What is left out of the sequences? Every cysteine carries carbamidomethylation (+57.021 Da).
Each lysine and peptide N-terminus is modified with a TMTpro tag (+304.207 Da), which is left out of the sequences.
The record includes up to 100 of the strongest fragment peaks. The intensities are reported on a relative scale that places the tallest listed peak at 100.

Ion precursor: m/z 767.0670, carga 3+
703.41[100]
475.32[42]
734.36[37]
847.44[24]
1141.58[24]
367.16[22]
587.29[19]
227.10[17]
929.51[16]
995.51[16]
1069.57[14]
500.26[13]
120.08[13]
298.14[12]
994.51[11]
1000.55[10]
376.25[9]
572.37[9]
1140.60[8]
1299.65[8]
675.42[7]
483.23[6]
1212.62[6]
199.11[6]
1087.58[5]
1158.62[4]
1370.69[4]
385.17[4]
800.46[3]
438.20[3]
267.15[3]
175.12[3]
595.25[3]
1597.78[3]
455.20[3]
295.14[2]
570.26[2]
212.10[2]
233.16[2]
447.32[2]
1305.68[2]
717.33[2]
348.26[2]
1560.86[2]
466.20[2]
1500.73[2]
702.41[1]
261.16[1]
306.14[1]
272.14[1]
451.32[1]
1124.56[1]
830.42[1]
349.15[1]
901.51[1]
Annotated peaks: y1 at 175.12 | y4 at 500.26 | y5 at 587.29 | y6 at 734.36 | y7 at 847.44 | y8 at 994.51 | y9 at 1141.58 | y10 at 1212.62 | y11 at 1299.65 | y12 at 1370.69 | b1 at 376.25 | b2 at 475.32 | b3 at 572.37 | b4 at 703.41 | b5 at 800.46 | b6 at 929.51 | b7 at 1000.55 | b8 at 1087.58 | b9 at 1158.62 | b10 at 1305.68 | y2-17 at 272.14 | y4-17 at 483.23 | y5-17 at 570.26 | y6-17 at 717.33 | y7-17 at 830.42 | y9-17 at 1124.56 | b8-18 at 1069.57 | b9-18 at 1140.60 | a1 at 348.26 | a2 at 447.32 | a4 at 675.42 | a6 at 901.51 | int PE-28 at 199.11 | int PN at 212.10 | int PE at 227.10 | int FI-28 at 233.16 | int FI at 261.16 | int FF-28 at 267.15 | int FF at 295.14 | int PEA at 298.14 | int SAF at 306.14 | int PEAS at 385.17 | int PMPE at 455.20 | immonium F at 120.08
Top candidate: AVPMPEASAFFIFSPNNR, probability 99%
Modifications: only the fixed ones | Molecular formula: C100[13C]7H160N24[15N]2O28S | Calculated monoisotopic mass: 2298.1792 Da | Bonds covered: 15 of 17 | Observed mass: 2298.179 Da

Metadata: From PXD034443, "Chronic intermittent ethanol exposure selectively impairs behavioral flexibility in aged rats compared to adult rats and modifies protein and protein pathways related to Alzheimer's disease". Organism: Rattus norvegicus. The sample: material: hippocampus; time: aged (70 weeks old at start); tmt mix: ethanol gavage and water gavage rats; fraction: 5. The proteins underwent trypsin digestion. Instrument: Q Exactive HF.